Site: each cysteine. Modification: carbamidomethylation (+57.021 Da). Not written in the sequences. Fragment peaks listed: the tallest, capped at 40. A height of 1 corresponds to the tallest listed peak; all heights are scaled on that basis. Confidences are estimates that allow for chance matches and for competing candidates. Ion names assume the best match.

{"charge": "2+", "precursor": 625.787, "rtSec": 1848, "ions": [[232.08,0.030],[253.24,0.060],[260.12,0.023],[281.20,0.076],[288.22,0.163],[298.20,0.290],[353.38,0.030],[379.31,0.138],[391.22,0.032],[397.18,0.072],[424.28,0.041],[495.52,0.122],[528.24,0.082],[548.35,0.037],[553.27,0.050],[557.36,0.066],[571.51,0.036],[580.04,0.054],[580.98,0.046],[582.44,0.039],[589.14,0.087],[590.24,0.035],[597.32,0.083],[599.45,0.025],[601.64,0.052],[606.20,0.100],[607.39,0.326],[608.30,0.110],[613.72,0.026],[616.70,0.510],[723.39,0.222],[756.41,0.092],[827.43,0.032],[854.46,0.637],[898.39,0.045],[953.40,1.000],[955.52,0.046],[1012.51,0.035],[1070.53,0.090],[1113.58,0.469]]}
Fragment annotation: 424.28 = y_4; 723.39 = y_7 +VEA; 854.46 = y_8 +M; 953.40 = y_9 +V; 1113.58 = y_10 +C; 557.36 = y_10²⁺; 298.20 = b_2 +HC; 397.18 = b_3 +V; 528.24 = b_4 +M; 756.41 = b_6 +VE; 827.43 = b_7 +A; 898.39 = b_8 +A; 955.52 = b_9 +G; 1070.53 = b_10 +D; 548.35 = y_10-H2O²⁺; 616.70 = parent-H2O²⁺
Ranked matches:
- HCVMVEAAGDR[Label:13C(6)] - 99%
PTMs: a heavy SILAC label on R11 | Formula: C43[13C]6H81N17O17S2 | Theoretical neutral mass: 1249.5639 Da | Backbone bonds with an ion: 9 of 10 | From protein: Chaperone Ric-8A (Ric8a, Q3TIR3) | Position in protein: 256-266 | Observed mass: 1249.559 Da | Residues whose order the peaks leave open: V5-E6

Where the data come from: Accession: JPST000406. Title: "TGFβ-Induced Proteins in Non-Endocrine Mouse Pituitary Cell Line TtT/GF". The sample originates from Mus musculus. Sample conditions: strain: TtT/GF; material: cultured cells; silac mix: vehicle (light) and TGFβ (heavy); fraction: fraction 6. The sample was digested using trypsin. Measured on LTQ Orbitrap. Fragment m/z values are accurate only to about 0.5.